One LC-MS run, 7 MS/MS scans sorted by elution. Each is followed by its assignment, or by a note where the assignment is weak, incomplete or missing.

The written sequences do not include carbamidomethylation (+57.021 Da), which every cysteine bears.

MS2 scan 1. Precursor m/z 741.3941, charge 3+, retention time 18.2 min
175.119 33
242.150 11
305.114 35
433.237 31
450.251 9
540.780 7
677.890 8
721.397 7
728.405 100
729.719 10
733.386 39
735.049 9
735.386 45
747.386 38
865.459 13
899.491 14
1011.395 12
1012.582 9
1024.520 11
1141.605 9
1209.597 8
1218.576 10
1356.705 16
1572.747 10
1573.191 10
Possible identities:
1. IRTEASIQLESQHPEAQKR at M+1 (very likely, 90%)
PTMs: none
Theoretical neutral mass: 2220.1611 Da
Backbone bonds with an ion: 6 of 18
Stretches of unproven order: I1-Q8, S11-Q12, P14-K18
Peak labels:
175.119 33 y1
242.150 11 int IQ
305.114 35 n/a
433.237 31 y7++
450.251 9 b8++
540.780 7 y9++
677.890 8 n/a
721.397 7 n/a
728.405 100 y6
729.719 10 n/a
733.386 39 n/a
735.049 9 p-H2O+++
735.386 45 p-NH3+++
747.386 38 b13++
865.459 13 y7
899.491 14 b8
1011.395 12 n/a
1012.582 9 b9
1024.520 11 n/a
1141.605 9 b10
1209.597 8 y10
1218.576 10 n/a
1356.705 16 b12
1572.747 10 n/a
1573.191 10 n/a

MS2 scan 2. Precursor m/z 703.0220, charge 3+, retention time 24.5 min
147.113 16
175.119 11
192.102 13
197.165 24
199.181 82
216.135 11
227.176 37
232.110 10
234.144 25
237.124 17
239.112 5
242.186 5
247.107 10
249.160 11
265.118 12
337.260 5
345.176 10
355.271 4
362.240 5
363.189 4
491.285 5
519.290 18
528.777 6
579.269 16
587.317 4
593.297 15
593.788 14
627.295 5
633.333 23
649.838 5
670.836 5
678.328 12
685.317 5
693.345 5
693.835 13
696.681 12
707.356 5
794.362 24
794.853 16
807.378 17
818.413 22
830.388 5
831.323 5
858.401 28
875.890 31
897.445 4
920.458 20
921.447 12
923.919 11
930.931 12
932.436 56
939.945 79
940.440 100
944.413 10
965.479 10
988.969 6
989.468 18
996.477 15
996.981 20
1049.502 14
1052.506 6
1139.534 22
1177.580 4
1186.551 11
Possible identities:
1. KILYGNETHEIEVSEESK at M+2 (near certain, 99%)
PTMs: none
Theoretical neutral mass: 2104.0324 Da
Backbone bonds with an ion: 13 of 17
Stretches of unproven order: G5-T8, S14-E15
Peak labels:
147.113 16 y1
175.119 11 n/a
192.102 13 n/a
197.165 24 n/a
199.181 82 n/a
216.135 11 y2-H2O
227.176 37 n/a
232.110 10 n/a
234.144 25 y2
237.124 17 n/a
239.112 5 n/a
242.186 5 b2
247.107 10 n/a
249.160 11 n/a
265.118 12 n/a
337.260 5 b3-H2O
345.176 10 y3-H2O
355.271 4 b3
362.240 5 n/a
363.189 4 y3
491.285 5 n/a
519.290 18 n/a
528.777 6 b9++
579.269 16 y5
587.317 4 n/a
593.297 15 b10++
593.788 14 y10++
627.295 5 n/a
633.333 23 n/a
649.838 5 b11++
670.836 5 n/a
678.328 12 y6
685.317 5 n/a
693.345 5 n/a
693.835 13 n/a
696.681 12 p-NH3+++
707.356 5 n/a
794.362 24 y14++
794.853 16 n/a
807.378 17 y7
818.413 22 n/a
830.388 5 n/a
831.323 5 n/a
858.401 28 n/a
875.890 31 y15++
897.445 4 n/a
920.458 20 y8
921.447 12 n/a
923.919 11 y16-NH3++
930.931 12 n/a
932.436 56 y16++
939.945 79 n/a
940.440 100 n/a
944.413 10 n/a
965.479 10 n/a
988.969 6 y17++
989.468 18 y17++ iso1
996.477 15 n/a
996.981 20 n/a
1049.502 14 y9
1052.506 6 n/a
1139.534 22 n/a
1177.580 4 n/a
1186.551 11 y10

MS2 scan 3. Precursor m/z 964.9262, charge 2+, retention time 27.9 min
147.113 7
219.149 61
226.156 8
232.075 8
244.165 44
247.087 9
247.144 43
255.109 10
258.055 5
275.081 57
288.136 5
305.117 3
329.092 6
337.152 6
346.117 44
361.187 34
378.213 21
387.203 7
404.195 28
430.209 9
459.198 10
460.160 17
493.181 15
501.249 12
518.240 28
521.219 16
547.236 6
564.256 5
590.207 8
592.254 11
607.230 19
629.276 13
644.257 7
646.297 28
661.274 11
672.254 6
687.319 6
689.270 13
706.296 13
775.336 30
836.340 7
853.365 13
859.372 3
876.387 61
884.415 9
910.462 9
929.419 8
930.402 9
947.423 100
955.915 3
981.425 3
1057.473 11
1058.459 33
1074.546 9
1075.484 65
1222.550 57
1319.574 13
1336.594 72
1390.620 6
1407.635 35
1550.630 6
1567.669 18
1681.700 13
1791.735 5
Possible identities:
1. FVNCANFQATEQNCPK at M+1 (near certain, 99%)
PTMs: only the fixed ones
Theoretical neutral mass: 1926.8353 Da
Backbone bonds with an ion: 14 of 15
Stretches of unproven order: F1-V2
Peak labels:
147.113 7 y1
219.149 61 a2
226.156 8 y2-H2O
232.075 8 int CA
244.165 44 y2
247.087 9 int NC-CO
247.144 43 b2
255.109 10 n/a
258.055 5 n/a
275.081 57 int NC
288.136 5 n/a
305.117 3 n/a
329.092 6 n/a
337.152 6 n/a
346.117 44 int NCA
361.187 34 b3
378.213 21 n/a
387.203 7 n/a
404.195 28 y3
430.209 9 n/a
459.198 10 n/a
460.160 17 int NCAN
493.181 15 n/a
501.249 12 n/a
518.240 28 y4
521.219 16 b4
547.236 6 n/a
564.256 5 a5
590.207 8 n/a
592.254 11 b5
607.230 19 n/a
629.276 13 y5-NH3
644.257 7 n/a
646.297 28 y5
661.274 11 n/a
672.254 6 n/a
687.319 6 n/a
689.270 13 b6-NH3
706.296 13 b6
775.336 30 y6
836.340 7 b7-NH3
853.365 13 b7
859.372 3 n/a
876.387 61 y7
884.415 9 n/a
910.462 9 n/a
929.419 8 y8-H2O
930.402 9 y8-NH3
947.423 100 y8
955.915 3 p-NH3++
981.425 3 b8
1057.473 11 y9-H2O
1058.459 33 y9-NH3
1074.546 9 n/a
1075.484 65 y9
1222.550 57 y10
1319.574 13 y11-NH3
1336.594 72 y11
1390.620 6 n/a
1407.635 35 y12
1550.630 6 y13-NH3
1567.669 18 y13
1681.700 13 y14
1791.735 5 n/a

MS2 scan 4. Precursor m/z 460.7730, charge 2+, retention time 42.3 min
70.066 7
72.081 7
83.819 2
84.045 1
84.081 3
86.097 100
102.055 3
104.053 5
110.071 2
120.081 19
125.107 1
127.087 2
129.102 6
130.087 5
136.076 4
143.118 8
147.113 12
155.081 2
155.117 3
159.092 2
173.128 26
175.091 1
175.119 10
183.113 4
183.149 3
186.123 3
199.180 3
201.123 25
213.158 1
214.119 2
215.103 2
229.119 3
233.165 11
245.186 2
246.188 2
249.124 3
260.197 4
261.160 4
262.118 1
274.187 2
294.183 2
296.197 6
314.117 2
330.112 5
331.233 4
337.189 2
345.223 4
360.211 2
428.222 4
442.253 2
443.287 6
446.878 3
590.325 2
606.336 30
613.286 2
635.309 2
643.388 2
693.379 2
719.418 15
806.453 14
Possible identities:
1. LSLFNAVR at M+1 (near certain, 99%)
PTMs: none
Theoretical neutral mass: 918.5287 Da
Backbone bonds with an ion: 6 of 7
Stretches of unproven order: F4-N5
Peak labels:
70.066 7 n/a
72.081 7 imm V
83.819 2 n/a
84.045 1 n/a
84.081 3 n/a
86.097 100 imm L/I
102.055 3 n/a
104.053 5 n/a
110.071 2 n/a
120.081 19 imm F
125.107 1 n/a
127.087 2 n/a
129.102 6 n/a
130.087 5 n/a
136.076 4 n/a
143.118 8 n/a
147.113 12 n/a
155.081 2 n/a
155.117 3 n/a
159.092 2 n/a
173.128 26 a2
175.091 1 n/a
175.119 10 y1
183.113 4 b2-H2O
183.149 3 n/a
186.123 3 n/a
199.180 3 n/a
201.123 25 b2
213.158 1 n/a
214.119 2 n/a
215.103 2 n/a
229.119 3 n/a
233.165 11 int LF-CO
245.186 2 n/a
246.188 2 n/a
249.124 3 n/a
260.197 4 n/a
261.160 4 int LF
262.118 1 int FN
274.187 2 y2
294.183 2 n/a
296.197 6 b3-H2O
314.117 2 n/a
330.112 5 n/a
331.233 4 n/a
337.189 2 n/a
345.223 4 y3
360.211 2 y6++
428.222 4 n/a
442.253 2 n/a
443.287 6 n/a
446.878 3 n/a
590.325 2 n/a
606.336 30 y5
613.286 2 n/a
635.309 2 n/a
643.388 2 n/a
693.379 2 n/a
719.418 15 y6
806.453 14 y7

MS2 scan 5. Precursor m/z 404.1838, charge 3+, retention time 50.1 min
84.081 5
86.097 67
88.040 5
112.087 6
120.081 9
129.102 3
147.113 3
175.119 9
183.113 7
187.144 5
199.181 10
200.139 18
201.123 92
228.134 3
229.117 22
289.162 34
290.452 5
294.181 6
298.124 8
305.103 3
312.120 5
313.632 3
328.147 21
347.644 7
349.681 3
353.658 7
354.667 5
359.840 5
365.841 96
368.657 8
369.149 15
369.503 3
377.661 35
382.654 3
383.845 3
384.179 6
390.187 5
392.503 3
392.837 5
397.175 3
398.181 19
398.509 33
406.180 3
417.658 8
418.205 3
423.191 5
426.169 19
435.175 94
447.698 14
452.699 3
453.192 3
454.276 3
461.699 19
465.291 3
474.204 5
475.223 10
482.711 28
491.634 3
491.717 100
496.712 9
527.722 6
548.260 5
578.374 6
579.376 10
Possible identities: not identified

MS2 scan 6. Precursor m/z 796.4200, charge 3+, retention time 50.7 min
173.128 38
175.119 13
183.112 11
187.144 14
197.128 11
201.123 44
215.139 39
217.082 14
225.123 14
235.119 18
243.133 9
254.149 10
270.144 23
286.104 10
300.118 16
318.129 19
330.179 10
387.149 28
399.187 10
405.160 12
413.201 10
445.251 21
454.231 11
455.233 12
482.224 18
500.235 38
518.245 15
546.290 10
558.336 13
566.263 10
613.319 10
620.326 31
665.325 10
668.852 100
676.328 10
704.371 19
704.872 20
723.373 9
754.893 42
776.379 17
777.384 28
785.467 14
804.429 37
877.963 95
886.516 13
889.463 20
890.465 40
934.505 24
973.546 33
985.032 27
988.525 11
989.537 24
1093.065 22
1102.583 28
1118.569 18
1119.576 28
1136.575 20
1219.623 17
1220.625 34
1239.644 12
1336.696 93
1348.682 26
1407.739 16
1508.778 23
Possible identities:
1. ISSETIFVTAPHESTGGIIGVNR at M+2 (near certain, 99%)
PTMs: none
Theoretical neutral mass: 2384.2336 Da
Backbone bonds with an ion: 17 of 22
Stretches of unproven order: S3-E4, G16-I18, G20-N22
Peak labels:
173.128 38 a2
175.119 13 y1
183.112 11 b2-H2O
187.144 14 int TI-CO
197.128 11 int TI-H2O
201.123 44 b2
215.139 39 int TI
217.082 14 int SE
225.123 14 n/a
235.119 18 int PH
243.133 9 n/a
254.149 10 n/a
270.144 23 b3-H2O
286.104 10 n/a
300.118 16 int SET-H2O
318.129 19 int SET
330.179 10 n/a
387.149 28 n/a
399.187 10 b4-H2O
405.160 12 int SSET
413.201 10 n/a
445.251 21 y4
454.231 11 n/a
455.233 12 n/a
482.224 18 n/a
500.235 38 b5-H2O
518.245 15 b5
546.290 10 n/a
558.336 13 y5
566.263 10 n/a
613.319 10 b6-H2O
620.326 31 y12++
665.325 10 n/a
668.852 100 y13++
676.328 10 n/a
704.371 19 y14++
704.872 20 y14++ iso1
723.373 9 n/a
754.893 42 y15++
776.379 17 n/a
777.384 28 n/a
785.467 14 y8
804.429 37 y16++
877.963 95 y17++
886.516 13 y9
889.463 20 n/a
890.465 40 n/a
934.505 24 y18++
973.546 33 y10
985.032 27 y19++
988.525 11 n/a
989.537 24 n/a
1093.065 22 y21++
1102.583 28 y11
1118.569 18 n/a
1119.576 28 n/a
1136.575 20 y22++
1219.623 17 n/a
1220.625 34 n/a
1239.644 12 y12
1336.696 93 y13
1348.682 26 n/a
1407.739 16 y14
1508.778 23 y15

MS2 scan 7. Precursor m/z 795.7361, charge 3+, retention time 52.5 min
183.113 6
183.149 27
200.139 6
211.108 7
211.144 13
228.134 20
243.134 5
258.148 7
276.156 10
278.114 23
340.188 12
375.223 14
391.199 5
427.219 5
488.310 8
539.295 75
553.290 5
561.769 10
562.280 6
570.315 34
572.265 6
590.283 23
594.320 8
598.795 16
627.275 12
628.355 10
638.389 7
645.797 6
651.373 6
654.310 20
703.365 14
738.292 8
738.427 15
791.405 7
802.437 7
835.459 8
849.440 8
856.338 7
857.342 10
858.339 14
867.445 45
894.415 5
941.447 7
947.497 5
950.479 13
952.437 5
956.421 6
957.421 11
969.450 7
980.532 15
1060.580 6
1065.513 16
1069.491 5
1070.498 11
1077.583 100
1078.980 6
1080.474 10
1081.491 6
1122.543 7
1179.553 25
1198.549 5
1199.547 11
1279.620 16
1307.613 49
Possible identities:
1. LNWRPPADDGGQPIESYIVEK at M+1 (near certain, 99%)
PTMs: none
Theoretical neutral mass: 2383.1808 Da
Backbone bonds with an ion: 14 of 20
Stretches of unproven order: L1-N2, W3-R4, P5-A7, E15-S16, E20-K21
Peak labels:
183.113 6 n/a
183.149 27 int PI-CO
200.139 6 a2
211.108 7 b2-NH3
211.144 13 int PI
228.134 20 b2
243.134 5 int IE
258.148 7 y2-H2O
276.156 10 y2
278.114 23 n/a
340.188 12 int PIE
375.223 14 y3
391.199 5 n/a
427.219 5 int PIES
488.310 8 y4
539.295 75 y9++
553.290 5 b4-NH3
561.769 10 b10++
562.280 6 n/a
570.315 34 b4
572.265 6 n/a
590.283 23 b11++
594.320 8 y10-H2O++
598.795 16 n/a
627.275 12 n/a
628.355 10 n/a
638.389 7 n/a
645.797 6 b12-NH3++
651.373 6 y5
654.310 20 b12++
703.365 14 int PIESYI
738.292 8 n/a
738.427 15 n/a
791.405 7 n/a
802.437 7 n/a
835.459 8 b7
849.440 8 y7-H2O
856.338 7 n/a
857.342 10 n/a
858.339 14 n/a
867.445 45 y7
894.415 5 n/a
941.447 7 n/a
947.497 5 n/a
950.479 13 b8
952.437 5 n/a
956.421 6 n/a
957.421 11 n/a
969.450 7 n/a
980.532 15 y8
1060.580 6 n/a
1065.513 16 b9
1069.491 5 n/a
1070.498 11 n/a
1077.583 100 y9
1078.980 6 n/a
1080.474 10 n/a
1081.491 6 n/a
1122.543 7 b10
1179.553 25 b11
1198.549 5 n/a
1199.547 11 n/a
1279.620 16 a12
1307.613 49 b12

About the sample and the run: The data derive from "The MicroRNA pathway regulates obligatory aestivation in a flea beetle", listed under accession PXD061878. Taxon: Psylliodes chrysocephalus. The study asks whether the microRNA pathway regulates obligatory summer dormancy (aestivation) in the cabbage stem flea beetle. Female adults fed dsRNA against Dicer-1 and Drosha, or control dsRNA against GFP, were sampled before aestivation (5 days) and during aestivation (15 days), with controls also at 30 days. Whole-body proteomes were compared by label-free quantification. The sample: material: whole body, adult females (pool of 4). Protease for the digest: trypsin. Spectra from Q Exactive, fragmentation method HCD.